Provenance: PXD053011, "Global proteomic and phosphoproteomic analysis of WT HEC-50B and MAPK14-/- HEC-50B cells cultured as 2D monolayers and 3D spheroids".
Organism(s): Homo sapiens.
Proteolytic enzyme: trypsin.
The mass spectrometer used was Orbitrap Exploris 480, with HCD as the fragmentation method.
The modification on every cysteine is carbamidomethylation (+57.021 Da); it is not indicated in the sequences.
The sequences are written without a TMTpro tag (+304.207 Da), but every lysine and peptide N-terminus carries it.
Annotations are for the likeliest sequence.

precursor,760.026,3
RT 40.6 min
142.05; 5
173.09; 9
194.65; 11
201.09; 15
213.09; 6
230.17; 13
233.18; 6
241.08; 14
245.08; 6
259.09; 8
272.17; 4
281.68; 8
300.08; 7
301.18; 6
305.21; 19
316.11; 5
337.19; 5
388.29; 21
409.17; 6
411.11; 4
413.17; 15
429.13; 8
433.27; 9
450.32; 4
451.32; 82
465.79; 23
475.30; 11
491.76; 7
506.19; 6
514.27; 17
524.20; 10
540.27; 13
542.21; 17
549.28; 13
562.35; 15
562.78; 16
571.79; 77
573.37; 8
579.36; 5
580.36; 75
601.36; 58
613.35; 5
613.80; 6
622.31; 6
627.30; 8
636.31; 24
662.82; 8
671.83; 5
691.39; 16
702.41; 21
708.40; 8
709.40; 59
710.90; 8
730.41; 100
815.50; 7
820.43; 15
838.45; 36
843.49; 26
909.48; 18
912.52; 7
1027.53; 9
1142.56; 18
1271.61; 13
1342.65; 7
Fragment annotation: {"451.32": "y1", "580.36": "y2", "709.40": "y3", "433.27": "b1", "562.35": "y2-H2O", "281.68": "y2-H2O 2+", "691.39": "y3-H2O", "305.21": "whole tag"}
Best match: QPWAEPEEMS(+79.97)EEK [likely, 80%]; else QPAWEPEEMS(+79.97)EEK [long shot, 15%]